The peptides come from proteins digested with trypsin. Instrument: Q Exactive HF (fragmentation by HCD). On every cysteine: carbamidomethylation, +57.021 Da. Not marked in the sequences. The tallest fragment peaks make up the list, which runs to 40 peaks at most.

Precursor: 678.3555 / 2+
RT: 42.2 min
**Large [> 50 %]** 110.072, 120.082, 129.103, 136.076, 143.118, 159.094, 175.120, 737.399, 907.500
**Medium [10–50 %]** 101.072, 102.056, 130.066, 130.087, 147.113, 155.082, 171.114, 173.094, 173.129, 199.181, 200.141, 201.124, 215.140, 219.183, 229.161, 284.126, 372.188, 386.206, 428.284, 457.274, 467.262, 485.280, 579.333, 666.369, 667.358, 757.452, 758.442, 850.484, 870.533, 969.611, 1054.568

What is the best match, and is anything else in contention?
ATEFGLASGVFTR (99%)

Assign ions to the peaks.
102.056 (Imm-E), 120.082 (Imm-F), 155.082 (b2-H2O), 173.094 (b2), 175.120 (y1), 284.126 (b3-H2O), 579.333 (y5), 666.369 (y6), 737.399 (y7), 850.484 (y8), 907.500 (y9), 1054.568 (y10)

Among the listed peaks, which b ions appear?
b2.